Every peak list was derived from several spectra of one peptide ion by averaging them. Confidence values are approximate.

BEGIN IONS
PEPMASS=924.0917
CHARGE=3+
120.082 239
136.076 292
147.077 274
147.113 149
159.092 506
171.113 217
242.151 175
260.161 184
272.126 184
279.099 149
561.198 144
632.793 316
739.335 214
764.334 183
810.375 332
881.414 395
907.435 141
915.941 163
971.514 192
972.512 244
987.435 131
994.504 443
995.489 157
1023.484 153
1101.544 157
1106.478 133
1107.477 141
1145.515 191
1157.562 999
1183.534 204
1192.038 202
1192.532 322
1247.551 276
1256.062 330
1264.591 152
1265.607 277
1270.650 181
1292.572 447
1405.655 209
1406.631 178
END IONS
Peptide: LGWSQYHDTGFINNNGPTHENQLGA (prob. 90%)
Chemical formula: C121H172N36O40; Calculated monoisotopic mass: 2769.2532 Da; Intensity explained: 43%; Bonds covered: 9 of 24; Protein: Outer membrane protein A (ompA, P0A910); Residues: 34-58
Annotation: 159.092 = imm. W, 1292.572 = b11, 1256.062 = b22++, 1192.532 = b21++ iso1, 136.076 = imm. Y, 1247.551 = b22-NH3++, 147.077 = y2, 120.082 = imm. F, 171.113 = b2, 1405.655 = b12, 1192.038 = b21++, 1145.515 = b10, 260.161 = y3, 242.151 = y3-H2O, 1023.484 = y10, 1264.591 = a11, 987.435 = b8

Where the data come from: Sample source (organism): Escherichia coli. The spectra were recorded with HCD fragmentation.